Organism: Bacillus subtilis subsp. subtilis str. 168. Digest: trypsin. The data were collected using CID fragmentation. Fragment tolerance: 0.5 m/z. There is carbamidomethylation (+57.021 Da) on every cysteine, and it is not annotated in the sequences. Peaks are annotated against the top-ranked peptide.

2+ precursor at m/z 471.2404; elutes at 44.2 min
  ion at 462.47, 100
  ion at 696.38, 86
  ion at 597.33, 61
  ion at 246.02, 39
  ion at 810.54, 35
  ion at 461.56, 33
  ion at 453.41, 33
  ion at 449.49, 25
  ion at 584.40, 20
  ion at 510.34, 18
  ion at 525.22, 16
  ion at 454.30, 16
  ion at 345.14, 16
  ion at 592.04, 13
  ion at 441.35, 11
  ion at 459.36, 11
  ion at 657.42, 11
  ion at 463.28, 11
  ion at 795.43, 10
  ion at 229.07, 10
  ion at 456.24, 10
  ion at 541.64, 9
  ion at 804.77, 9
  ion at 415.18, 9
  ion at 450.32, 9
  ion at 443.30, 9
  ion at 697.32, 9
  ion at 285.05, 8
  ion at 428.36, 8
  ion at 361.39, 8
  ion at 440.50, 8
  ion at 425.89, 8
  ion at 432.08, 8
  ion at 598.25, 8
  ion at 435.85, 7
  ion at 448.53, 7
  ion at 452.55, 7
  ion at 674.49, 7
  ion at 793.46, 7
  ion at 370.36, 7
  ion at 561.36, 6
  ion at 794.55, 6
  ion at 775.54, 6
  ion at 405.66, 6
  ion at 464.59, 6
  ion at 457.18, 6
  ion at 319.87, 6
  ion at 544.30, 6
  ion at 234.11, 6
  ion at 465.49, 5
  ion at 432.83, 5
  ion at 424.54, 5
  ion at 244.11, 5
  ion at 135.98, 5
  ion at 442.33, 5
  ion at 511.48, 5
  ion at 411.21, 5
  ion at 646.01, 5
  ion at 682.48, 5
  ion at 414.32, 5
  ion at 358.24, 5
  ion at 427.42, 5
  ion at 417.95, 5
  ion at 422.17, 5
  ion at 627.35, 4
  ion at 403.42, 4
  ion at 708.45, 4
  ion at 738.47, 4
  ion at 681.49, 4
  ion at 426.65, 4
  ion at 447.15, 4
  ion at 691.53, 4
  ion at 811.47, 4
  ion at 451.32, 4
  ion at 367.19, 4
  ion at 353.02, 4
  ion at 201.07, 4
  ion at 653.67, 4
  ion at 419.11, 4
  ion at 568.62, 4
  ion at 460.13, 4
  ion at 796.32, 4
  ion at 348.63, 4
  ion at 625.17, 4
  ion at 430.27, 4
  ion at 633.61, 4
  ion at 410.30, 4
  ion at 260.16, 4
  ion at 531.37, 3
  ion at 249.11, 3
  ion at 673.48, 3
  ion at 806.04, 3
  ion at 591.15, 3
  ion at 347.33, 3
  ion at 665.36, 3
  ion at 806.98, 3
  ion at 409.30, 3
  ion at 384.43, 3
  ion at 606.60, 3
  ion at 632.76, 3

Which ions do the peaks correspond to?
229.07: b2-NH3
234.11: y2
246.02: b2
345.14: b3
347.33: y3
415.18: b4-NH3
432.08: b4
462.47: precursor-H2O^2+
510.34: y4
511.48: y4 M+1
597.33: y5
598.25: y5 M+1
696.38: y6
697.32: y6 M+1
793.46: y7-NH3
795.43: b7
796.32: b7 M+1
810.54: y7
811.47: y7 M+1

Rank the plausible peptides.
1) MNVSYLSK [confident]

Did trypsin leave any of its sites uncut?
Zero.

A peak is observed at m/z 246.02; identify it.
m/z 246.02 is identified as b2, representing the first 2 residues (MN), charge 1+.

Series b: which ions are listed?
b2, b3, b4 and b7.